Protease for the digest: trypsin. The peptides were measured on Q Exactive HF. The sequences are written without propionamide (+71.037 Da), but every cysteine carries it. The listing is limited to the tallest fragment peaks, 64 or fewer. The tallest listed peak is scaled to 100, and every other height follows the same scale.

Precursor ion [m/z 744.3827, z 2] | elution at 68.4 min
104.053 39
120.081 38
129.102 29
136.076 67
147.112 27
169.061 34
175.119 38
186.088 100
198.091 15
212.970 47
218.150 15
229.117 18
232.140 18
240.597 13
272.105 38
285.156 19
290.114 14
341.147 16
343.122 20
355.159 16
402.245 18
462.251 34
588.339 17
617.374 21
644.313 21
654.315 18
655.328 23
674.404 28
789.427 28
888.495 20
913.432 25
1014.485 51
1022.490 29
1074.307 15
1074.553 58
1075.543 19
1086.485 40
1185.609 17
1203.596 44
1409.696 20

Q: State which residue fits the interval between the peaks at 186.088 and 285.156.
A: The step is 99.068; valine (V) has residue mass 99.068 and matches it.

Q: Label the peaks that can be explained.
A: 175.119: y1, 462.251: y4, 674.404: y6, 789.427: y7, 888.495: y8, 1074.553: y10, 1203.596: y11, 186.088: b2, 285.156: b3, 1185.609: y11-H2O, 169.061: b2-NH3, 104.053: imm M

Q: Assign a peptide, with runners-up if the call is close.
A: GQVEGEVDLVGMVR
Confidence in the match: almost certain

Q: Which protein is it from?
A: SURF1-like protein (SURF1, A0AAA9TQL6), residues 202 to 215.

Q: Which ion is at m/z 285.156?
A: The ion b3 accounts for m/z 285.156: the first 3 residues (GQV), charge 1+.